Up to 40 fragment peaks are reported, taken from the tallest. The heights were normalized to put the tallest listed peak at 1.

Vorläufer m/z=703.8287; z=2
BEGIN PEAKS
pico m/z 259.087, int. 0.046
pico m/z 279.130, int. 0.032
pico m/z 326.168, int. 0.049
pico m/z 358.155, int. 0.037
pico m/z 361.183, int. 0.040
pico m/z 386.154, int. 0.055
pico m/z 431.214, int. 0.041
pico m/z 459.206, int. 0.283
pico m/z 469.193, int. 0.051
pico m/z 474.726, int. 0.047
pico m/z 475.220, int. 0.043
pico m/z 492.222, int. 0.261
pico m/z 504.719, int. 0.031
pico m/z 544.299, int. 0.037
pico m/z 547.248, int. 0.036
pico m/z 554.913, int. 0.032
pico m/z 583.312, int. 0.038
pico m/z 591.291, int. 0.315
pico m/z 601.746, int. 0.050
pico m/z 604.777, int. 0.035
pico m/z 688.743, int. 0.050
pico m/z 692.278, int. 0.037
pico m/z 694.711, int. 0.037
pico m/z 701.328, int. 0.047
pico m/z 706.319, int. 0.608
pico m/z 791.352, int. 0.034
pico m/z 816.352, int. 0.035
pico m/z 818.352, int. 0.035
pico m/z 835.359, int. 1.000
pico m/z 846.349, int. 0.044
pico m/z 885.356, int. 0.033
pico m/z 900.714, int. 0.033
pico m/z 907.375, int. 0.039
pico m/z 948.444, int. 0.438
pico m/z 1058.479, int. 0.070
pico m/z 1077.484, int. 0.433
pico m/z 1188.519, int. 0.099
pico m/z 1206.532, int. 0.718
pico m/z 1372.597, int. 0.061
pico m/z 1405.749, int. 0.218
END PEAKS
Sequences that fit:
- TVEEIEDVMADR	99%
PTMs: none; Elemental formula: C57H95N15O24S; Matched intensity: 78%; Protein: Xaa-Pro dipeptidase (LOC106587563, A0A1S3PWG2); Protein positions: 479-490; Order taken from the database: T1-V2, A10-R12
Interpreted peaks: 835.359 = y7+, 1206.532 = y10+, 706.319 = y6+, 948.444 = y8+, 1077.484 = y9+, 591.291 = y5+, 459.206 = b4+, 492.222 = y4+, 1188.519 = y10-H2O+, 474.726 = y8++, 701.328 = b6+, 431.214 = a4+, 361.183 = y3+, 816.352 = b7+

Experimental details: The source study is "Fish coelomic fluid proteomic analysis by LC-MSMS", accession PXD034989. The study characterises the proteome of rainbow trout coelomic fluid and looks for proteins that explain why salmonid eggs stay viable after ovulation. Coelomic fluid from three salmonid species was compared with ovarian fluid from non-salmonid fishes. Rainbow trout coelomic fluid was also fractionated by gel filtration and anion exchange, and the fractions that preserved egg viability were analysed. Cleaved with trypsin. Data were collected on timsTOF Pro.